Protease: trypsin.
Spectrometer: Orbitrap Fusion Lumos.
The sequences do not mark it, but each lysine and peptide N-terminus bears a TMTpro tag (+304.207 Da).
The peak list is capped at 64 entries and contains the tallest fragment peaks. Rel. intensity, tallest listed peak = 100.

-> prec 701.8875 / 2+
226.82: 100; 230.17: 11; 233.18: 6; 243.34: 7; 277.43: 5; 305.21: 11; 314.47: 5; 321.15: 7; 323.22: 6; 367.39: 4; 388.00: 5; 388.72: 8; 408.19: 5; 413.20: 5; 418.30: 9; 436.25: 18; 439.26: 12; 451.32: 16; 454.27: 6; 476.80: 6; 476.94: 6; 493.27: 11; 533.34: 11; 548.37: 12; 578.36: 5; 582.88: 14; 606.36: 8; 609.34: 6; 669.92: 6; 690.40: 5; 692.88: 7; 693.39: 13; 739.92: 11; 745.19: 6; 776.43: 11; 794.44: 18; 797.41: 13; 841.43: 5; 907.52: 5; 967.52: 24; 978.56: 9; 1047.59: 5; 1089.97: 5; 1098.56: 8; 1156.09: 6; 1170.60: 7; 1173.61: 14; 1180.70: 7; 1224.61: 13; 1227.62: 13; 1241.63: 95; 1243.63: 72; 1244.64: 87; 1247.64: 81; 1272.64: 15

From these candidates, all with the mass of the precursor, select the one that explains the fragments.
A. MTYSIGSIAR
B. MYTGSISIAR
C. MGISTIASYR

Candidate C. The b and y ion matches total 2 for A, 2 for B and 10 for C.

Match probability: 0.99
Peak identities: y9 at 967.52, b1 at 436.25, b5 at 794.44, y7 at 797.41, b4 at 693.39, cleaved tag at 305.21, b2 at 493.27, b5-H2O at 776.43, b7 at 978.56, b3 at 606.36, y2-NH3 at 321.15, prec-H2O²⁺ at 692.88, y5 at 609.34, a3 at 578.36, y3-NH3 at 408.19, b8-H2O at 1047.59, b6 at 907.52